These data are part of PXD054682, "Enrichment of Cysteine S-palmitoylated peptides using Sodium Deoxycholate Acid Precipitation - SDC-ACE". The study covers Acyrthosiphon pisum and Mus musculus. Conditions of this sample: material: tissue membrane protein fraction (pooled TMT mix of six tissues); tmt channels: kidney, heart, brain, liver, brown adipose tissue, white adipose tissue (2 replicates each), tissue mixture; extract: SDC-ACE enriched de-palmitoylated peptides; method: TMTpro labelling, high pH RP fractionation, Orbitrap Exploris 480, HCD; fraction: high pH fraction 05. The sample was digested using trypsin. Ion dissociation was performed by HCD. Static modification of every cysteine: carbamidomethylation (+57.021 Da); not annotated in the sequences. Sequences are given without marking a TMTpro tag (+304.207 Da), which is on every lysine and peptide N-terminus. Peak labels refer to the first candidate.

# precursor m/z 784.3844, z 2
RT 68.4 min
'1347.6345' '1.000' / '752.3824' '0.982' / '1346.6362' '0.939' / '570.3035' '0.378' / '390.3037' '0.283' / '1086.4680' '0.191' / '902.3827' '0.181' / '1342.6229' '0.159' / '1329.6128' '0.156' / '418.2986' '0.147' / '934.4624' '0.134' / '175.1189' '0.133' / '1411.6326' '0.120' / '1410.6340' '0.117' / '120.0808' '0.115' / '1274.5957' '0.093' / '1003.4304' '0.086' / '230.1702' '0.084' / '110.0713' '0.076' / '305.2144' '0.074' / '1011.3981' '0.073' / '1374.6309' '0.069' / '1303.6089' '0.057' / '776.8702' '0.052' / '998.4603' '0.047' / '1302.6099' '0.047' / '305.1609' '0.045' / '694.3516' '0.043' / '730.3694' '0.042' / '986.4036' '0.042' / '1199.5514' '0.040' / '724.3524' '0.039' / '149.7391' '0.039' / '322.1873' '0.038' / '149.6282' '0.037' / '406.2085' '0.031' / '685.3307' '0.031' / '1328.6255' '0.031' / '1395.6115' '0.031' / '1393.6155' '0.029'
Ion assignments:
- parent-CH4SO^2, 752.3824
- y4, 570.3035
- a1, 390.3037
- y9-CH4SO, 1086.4680
- y7, 902.3827
- b1, 418.2986
- b6-CH4SO, 934.4624
- y1, 175.1189
- F immonium, 120.0808
- y8, 1003.4304
- intact tag, 305.2144
- b6, 998.4603
- y2-NH3, 305.1609
- y8-NH3, 986.4036
- y2, 322.1873
- y3-NH3, 406.2085
- y5, 685.3307
Match: LM(ox)TGCDFTFR
Certainty: 0.50
Other possibilities: IM(ox)TGCDFTFR (0.50)
Leucine and isoleucine cannot be told apart here.